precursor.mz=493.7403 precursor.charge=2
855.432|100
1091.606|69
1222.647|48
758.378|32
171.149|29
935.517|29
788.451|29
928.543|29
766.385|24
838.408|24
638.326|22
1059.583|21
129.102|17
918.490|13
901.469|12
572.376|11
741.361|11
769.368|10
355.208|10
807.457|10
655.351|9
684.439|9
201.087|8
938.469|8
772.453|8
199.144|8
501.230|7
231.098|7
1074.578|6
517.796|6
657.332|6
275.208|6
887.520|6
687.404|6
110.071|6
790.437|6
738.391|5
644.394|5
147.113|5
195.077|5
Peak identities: 501.230 [y5+], 657.332 [y6+], 758.378 [y7+], 855.432 [y8+], 769.368 [b7+], 201.087 [y2-NH3+], 838.408 [y8-NH3+], 355.208 [int(PTR)], 638.326 [int(PTRPGE)]
Interpretation: MPTRPGEQA, 99%
PTMs: none | Molecular formula: C40H67N13O14S | Theoretical neutral mass: 985.4651 Da | Precursor error: +0.9 ppm | Cleavages seen: 5 of 8 | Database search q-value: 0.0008 | Source protein: ADP-ribosylation factor-binding protein GGA1 (GGA1, Q9UJY5) | Residues: 337-345 | Observed mass: 985.466 Da | Order taken from the database: P5-E7, Q8-A9

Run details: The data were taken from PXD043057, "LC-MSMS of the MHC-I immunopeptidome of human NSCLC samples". Source organism: Homo sapiens. Sample conditions: material: lung tumor tissue; clinical group: non-small cell lung carcinoma; extract: MHC class I immunoprecipitation (W6/32), eluted peptides. The peptides were analyzed without enzymatic digestion. Instrument used: orbitrap.